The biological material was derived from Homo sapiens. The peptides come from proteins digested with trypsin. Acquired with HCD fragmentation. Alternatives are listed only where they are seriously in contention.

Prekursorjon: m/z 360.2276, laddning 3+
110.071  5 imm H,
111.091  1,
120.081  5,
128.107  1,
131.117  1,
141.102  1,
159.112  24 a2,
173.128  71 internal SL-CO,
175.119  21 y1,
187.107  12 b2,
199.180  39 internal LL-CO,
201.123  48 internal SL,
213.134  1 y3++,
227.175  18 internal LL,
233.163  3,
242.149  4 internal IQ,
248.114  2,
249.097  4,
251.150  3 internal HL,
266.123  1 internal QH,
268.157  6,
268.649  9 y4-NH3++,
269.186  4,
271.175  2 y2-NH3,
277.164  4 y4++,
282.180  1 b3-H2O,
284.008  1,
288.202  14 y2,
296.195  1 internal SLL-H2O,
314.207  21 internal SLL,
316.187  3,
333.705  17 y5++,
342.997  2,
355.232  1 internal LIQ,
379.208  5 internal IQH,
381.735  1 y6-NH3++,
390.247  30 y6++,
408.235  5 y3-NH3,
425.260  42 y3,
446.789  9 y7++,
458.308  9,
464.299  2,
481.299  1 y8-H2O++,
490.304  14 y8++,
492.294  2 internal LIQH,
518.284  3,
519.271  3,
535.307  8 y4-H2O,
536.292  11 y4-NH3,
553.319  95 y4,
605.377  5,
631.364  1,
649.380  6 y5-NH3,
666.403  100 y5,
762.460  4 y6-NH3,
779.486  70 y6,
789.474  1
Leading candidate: VSLLIQHLR, 99%
PTMs: none | Formula: C49H87N15O12 | Calculated monoisotopic mass: 1077.6659 Da | Error: -4.5 ppm | Bond coverage: 8 of 8 | Taxon: Homo sapiens | Residues whose order the peaks leave open: none